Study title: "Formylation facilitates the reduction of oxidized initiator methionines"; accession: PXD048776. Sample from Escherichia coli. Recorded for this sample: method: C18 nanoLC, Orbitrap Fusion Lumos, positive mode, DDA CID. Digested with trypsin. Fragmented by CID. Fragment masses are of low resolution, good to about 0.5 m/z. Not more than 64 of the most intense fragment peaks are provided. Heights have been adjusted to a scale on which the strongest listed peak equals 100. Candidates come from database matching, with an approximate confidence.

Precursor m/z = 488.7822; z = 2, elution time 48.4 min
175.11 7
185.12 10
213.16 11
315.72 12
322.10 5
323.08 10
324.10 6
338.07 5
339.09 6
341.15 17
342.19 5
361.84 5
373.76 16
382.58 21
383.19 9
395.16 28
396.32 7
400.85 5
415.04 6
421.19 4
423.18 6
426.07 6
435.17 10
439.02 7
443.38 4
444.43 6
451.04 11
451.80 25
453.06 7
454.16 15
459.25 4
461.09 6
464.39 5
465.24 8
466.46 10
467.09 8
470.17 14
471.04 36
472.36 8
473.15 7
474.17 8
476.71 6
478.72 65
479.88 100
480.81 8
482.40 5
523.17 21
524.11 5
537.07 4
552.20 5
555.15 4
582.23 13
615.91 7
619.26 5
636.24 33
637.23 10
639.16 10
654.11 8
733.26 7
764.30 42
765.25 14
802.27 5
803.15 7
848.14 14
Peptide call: VLQLQGYR - 99%
Modifications: none | Chemical formula: C44H73N13O12 | Calculated monoisotopic mass: 975.5502 Da | Precursor mass error: -0.3 ppm | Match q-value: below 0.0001 | Protein match: Guanine deaminase (guaD, P76641) | Measured neutral mass: 975.550 Da
Identified fragments:
175.11 7 y1+
185.12 10 a2+
213.16 11 b2+
315.72 12 n/a
322.10 5 n/a
323.08 10 b3-H2O+
324.10 6 n/a
338.07 5 y2+
339.09 6 n/a
341.15 17 b3+
342.19 5 n/a
361.84 5 n/a
373.76 16 n/a
382.58 21 y6++
383.19 9 n/a
395.16 28 y3+
396.32 7 y3+ isotope
400.85 5 n/a
415.04 6 n/a
421.19 4 n/a
423.18 6 n/a
426.07 6 n/a
435.17 10 n/a
439.02 7 n/a
443.38 4 n/a
444.43 6 n/a
451.04 11 n/a
451.80 25 n/a
453.06 7 n/a
454.16 15 b4+
459.25 4 n/a
461.09 6 n/a
464.39 5 n/a
465.24 8 n/a
466.46 10 n/a
467.09 8 n/a
470.17 14 n/a
471.04 36 n/a
472.36 8 n/a
473.15 7 n/a
474.17 8 n/a
476.71 6 n/a
478.72 65 n/a
479.88 100 precursor-H2O++
480.81 8 n/a
482.40 5 n/a
523.17 21 y4+
524.11 5 y4+ isotope
537.07 4 n/a
552.20 5 n/a
555.15 4 n/a
582.23 13 b5+
615.91 7 n/a
619.26 5 y5-NH3+
636.24 33 y5+
637.23 10 y5+ isotope
639.16 10 b6+
654.11 8 n/a
733.26 7 n/a
764.30 42 y6+
765.25 14 y6+ isotope
802.27 5 b7+
803.15 7 n/a
848.14 14 n/a